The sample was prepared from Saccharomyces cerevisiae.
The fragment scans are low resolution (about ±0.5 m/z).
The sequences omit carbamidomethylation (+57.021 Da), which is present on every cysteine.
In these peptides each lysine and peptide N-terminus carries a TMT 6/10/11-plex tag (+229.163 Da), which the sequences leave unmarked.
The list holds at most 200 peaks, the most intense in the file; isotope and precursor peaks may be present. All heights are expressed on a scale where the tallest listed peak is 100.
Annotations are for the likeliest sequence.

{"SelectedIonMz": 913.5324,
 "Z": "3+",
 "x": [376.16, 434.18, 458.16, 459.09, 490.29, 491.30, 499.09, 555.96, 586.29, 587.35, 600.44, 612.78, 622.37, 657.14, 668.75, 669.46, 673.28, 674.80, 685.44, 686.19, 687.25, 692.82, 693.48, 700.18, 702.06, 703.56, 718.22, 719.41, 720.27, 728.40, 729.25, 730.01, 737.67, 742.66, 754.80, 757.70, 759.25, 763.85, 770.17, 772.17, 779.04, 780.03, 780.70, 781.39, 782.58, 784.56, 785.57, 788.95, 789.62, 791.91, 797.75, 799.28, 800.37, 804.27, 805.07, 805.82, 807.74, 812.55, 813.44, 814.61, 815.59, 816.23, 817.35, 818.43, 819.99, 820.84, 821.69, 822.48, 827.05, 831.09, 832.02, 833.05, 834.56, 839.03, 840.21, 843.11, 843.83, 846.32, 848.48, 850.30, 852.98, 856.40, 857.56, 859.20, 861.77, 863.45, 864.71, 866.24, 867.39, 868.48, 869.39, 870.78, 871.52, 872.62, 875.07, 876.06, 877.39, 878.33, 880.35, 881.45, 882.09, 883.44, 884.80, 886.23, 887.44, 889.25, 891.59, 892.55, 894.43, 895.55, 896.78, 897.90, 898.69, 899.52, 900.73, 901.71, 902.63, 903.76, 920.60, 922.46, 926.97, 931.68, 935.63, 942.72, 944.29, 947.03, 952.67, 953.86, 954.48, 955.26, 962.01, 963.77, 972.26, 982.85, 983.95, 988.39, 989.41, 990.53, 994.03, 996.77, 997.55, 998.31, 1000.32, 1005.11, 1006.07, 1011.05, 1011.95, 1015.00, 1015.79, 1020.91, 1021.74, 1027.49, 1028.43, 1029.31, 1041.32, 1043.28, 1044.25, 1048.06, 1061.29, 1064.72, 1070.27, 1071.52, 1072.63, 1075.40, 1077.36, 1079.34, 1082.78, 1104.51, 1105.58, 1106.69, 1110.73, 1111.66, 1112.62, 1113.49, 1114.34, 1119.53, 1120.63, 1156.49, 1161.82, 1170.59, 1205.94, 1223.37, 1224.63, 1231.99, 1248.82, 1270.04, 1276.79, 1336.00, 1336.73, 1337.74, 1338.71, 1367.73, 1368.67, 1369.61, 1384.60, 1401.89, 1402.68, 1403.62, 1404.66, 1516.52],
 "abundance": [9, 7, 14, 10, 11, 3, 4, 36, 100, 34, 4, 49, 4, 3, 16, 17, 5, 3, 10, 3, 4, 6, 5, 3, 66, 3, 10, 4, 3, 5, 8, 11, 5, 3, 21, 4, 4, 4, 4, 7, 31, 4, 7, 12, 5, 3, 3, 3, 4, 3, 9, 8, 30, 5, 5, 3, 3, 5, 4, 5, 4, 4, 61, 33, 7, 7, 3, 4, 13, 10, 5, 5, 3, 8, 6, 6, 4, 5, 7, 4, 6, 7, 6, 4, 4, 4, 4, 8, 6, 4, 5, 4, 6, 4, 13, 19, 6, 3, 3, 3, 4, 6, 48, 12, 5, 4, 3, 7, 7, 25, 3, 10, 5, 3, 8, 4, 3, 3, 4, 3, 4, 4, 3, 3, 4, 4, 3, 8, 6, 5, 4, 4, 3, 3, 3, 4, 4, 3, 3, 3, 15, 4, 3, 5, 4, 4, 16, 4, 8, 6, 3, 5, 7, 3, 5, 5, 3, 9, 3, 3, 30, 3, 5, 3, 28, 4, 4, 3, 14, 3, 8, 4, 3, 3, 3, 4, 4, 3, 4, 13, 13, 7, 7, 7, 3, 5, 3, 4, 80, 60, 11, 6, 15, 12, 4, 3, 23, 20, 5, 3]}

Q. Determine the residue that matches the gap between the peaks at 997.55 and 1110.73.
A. Measured gap 113.18 versus residue mass 113.08: a match to leucine or isoleucine (L/I).

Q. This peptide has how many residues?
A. Number of residues: 20.

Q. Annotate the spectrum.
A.
* 376.16 = y1 +K
* 586.29 = y3 +PI
* 685.44 = y4 +V
* 1119.53 = y7 +TM(+15.99)W
* 1402.68 = y10 +PGE
* 702.06 = y10^2+
* 997.55 = b7
* 1110.73 = b8 +I
* 555.96 = b8^2+
* 1336.73 = b10 +LI
* 668.75 = b10^2+
* 1111.66 = b8 isotope
* 1337.74 = b10 isotope
* 1403.62 = y10 isotope

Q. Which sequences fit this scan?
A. ELDPISLILIPGETM(+15.99)WVPIK (98%)

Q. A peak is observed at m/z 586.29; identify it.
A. The peak at m/z 586.29 is y3: the last 3 residues (PIK), charge 1+.

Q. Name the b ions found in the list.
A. b7, b8 and b10.

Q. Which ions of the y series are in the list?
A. y1, y3, y4, y7 and y10.